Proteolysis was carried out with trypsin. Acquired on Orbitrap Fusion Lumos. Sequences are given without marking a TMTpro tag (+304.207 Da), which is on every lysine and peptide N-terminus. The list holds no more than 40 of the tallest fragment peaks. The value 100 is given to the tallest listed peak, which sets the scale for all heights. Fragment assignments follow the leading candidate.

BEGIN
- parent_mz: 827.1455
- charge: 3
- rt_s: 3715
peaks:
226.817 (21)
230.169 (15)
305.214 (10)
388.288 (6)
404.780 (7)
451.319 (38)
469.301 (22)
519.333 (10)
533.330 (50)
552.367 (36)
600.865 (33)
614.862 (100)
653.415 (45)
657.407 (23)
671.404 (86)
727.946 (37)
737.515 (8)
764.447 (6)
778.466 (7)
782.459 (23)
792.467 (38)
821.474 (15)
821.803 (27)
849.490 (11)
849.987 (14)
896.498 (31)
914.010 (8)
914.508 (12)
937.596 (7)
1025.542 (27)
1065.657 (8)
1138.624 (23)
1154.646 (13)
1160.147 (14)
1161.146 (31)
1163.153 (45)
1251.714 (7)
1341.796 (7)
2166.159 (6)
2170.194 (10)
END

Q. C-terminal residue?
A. Lysine, written K.

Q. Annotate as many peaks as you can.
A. 451.32 is y(1); 552.37 is y(2); 653.42 is y(3); 782.46 is y(4); 896.50 is y(5); 1025.54 is y(6); 1138.62 is y(7); 1251.71 is y(8); 737.52 is b(1); 404.78 is b(2)++; 937.60 is b(3); 469.30 is b(3)++; 1065.66 is b(4); 533.33 is b(4)++; 614.86 is b(5)++; 1341.80 is b(6); 671.40 is b(6)++; 727.95 is b(7)++; 792.47 is b(8)++; 849.49 is b(9)++; 914.01 is b(10)++; 764.45 is y(4)-H2O; 821.47 is precursor-NH3+++; 305.21 is intact tag; 821.80 is precursor-NH3+++ isotope; 849.99 is b(9)++ isotope; 914.51 is b(10)++ isotope

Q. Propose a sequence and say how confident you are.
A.
1. KAEQYLLENETTK: 99%

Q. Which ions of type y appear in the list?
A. y1, y2, y3, y4, y5, y6, y7 and y8.

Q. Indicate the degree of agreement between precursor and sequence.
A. Calculation gives m/z 827.1457, hence an error of -0.2 ppm.

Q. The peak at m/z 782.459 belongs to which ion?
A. mz=782.459; ion=y(4); description=the last 4 residues (ETTK), charge 1+